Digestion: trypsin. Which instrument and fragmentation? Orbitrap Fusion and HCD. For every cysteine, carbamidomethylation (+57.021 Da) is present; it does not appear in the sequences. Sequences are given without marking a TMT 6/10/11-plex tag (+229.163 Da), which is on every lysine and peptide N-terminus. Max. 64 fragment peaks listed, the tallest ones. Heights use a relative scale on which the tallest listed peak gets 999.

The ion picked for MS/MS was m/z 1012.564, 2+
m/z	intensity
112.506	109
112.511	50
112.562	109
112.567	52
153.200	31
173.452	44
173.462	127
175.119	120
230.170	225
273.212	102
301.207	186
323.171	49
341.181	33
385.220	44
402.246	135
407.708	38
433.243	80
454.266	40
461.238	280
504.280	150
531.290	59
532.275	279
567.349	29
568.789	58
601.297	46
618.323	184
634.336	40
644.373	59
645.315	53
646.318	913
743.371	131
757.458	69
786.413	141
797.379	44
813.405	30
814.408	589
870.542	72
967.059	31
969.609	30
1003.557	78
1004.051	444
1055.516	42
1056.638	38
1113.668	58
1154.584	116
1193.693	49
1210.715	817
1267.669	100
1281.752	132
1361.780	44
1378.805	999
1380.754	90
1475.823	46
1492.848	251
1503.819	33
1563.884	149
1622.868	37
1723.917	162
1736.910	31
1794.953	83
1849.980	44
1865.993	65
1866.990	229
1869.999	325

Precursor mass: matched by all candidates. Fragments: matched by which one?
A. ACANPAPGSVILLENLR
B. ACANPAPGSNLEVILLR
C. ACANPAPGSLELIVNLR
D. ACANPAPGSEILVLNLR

Candidate A: ACANPAPGSVILLENLR.

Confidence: high
Explained peaks:
175.119	y1
230.170	intact tag
273.212	a1
301.207	b1
323.171	internal-PAPG
341.181	internal-PGSV
385.220	y3-NH3
402.246	y3
433.243	a2
454.266	internal-PGSVI
461.238	b2
504.280	a3
531.290	y4
532.275	b3
567.349	internal-PGSVIL
618.323	a4
644.373	y5
646.318	b4
743.371	b5
757.458	y6
786.413	a6
797.379	b6-NH3
814.408	b6
870.542	y7
969.609	y8
1003.557	p-H2O++
1004.051	p-NH3++
1055.516	b9
1056.638	y9
1113.668	y10
1154.584	b10
1193.693	y11-NH3
1210.715	y11
1267.669	b11
1281.752	y12
1361.780	y13-NH3
1378.805	y13
1380.754	b12
1475.823	b13-H2O
1492.848	y14
1563.884	y15
1622.868	b14
1723.917	y16
1736.910	b15